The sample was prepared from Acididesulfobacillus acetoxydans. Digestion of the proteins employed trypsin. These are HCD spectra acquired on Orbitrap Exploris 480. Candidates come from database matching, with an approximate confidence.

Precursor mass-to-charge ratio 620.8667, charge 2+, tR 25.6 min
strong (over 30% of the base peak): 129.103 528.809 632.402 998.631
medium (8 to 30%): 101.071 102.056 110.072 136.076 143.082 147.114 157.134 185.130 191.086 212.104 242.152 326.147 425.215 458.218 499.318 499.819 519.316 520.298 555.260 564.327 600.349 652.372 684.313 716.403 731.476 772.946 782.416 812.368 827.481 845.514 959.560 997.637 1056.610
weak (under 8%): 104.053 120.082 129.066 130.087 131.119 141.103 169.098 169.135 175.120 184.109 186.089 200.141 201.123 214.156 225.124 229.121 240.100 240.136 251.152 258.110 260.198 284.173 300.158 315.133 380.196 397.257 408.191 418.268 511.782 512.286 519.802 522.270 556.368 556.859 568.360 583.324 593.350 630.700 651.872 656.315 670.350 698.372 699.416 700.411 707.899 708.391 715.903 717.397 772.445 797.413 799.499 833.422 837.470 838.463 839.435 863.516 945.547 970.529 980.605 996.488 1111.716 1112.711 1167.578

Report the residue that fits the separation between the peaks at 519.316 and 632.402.
Difference 113.086, in line with leucine or isoleucine (L/I) (residue mass 113.084).

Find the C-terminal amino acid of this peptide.
K, that is, lysine.

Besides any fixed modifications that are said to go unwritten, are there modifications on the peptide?
No, nothing to report.

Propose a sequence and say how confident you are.
LAPNNVLTSALK
Match confidence: 0.99

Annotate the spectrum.
147.114 -> y1 +K, 260.198 -> y2 +L, 418.268 -> y4 +SA, 519.316 -> y5 +T, 632.402 -> y6 +L, 731.476 -> y7 +V, 845.514 -> y8 +N, 959.560 -> y9 +N, 1056.610 -> y10 +P, 528.809 -> y10++, 564.327 -> y11++ +A, 185.130 -> b2 +LA, 129.103 -> y1-H2O, 130.087 -> y1-NH3, 519.802 -> y10-H2O++, 520.298 -> y10-NH3++, 157.134 -> a2, 326.147 -> int. PNN, 425.215 -> int. PNNV
Probably co-isolated: RWDPEQVEEEKIPALGTKYYSADIHK [z=5] - 284.173 -> y2, 397.257 -> y3, 458.218 -> b3, 512.286 -> y4, 583.324 -> y5, 684.313 -> b5, 812.368 -> b6, 833.422 -> y7, 996.488 -> y8